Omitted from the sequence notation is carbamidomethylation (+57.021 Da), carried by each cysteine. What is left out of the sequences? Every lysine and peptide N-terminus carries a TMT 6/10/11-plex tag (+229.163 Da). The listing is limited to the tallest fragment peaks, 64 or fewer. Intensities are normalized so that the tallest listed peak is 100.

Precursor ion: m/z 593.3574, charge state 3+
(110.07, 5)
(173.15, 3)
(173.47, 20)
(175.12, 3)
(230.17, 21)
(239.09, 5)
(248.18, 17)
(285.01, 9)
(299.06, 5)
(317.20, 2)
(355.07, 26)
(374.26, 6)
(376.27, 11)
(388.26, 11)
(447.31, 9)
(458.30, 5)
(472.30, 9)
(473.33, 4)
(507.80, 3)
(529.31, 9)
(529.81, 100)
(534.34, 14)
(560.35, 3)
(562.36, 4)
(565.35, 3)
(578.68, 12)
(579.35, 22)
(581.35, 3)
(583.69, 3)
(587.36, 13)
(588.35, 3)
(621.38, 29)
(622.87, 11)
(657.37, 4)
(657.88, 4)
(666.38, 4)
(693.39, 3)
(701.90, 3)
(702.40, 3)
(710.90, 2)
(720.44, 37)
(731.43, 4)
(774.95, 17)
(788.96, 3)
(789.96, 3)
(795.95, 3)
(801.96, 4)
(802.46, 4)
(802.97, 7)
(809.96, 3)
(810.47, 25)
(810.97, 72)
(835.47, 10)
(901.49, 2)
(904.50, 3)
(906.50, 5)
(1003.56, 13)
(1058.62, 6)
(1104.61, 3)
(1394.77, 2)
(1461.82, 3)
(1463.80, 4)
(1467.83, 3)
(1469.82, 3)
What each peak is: 376.27 y1 +K, 447.31 y2 +A, 534.34 y3 +S, 621.38 y4 +S, 720.44 y5 +V, 835.47 y6 +D, 906.50 y7 +A, 1003.56 y8 +P, 1104.61 y9 +T, 731.43 y10++ +K, 317.20 b1 +S, 388.26 b3++ +KT, 472.30 b5++ +PA, 1058.62 b6 +D, 529.81 b6++, 579.35 b7++ +V, 622.87 b8++ +S, 666.38 b9++ +S, 701.90 b10++ +A, 657.37 b9-H2O++, 587.36 p-H2O+++, 230.17 whole tag, 657.88 b9-H2O++ M+1, 702.40 b10++ M+1
Top hit: SKTPADVSSAK
Assignment confidence: near certain
Theoretical neutral mass: 1777.0554 Da
Error: -2.8 ppm
Bond coverage: 10 of 10
From protein: Putative RNA binding protein (CTHT_0073330, G0SHT8)
Protein positions: 25-35
Neutral mass: 1777.050 Da

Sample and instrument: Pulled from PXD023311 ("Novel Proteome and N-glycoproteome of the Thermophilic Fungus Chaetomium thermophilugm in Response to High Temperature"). Derived from Thermochaetoides thermophila. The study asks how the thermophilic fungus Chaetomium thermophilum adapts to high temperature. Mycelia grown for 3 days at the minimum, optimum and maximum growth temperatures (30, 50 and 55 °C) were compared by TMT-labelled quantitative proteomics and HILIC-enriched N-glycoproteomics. Conditions of this sample: strain: CGMCC 3.17990; material: mycelium; medium: CCM medium; time: 3 days growth; temperature: 30, 50 and 55 °C mixed in one TMT set; fraction: 11. Cleavage enzyme: trypsin. How were the spectra acquired? On Q Exactive Plus, using HCD.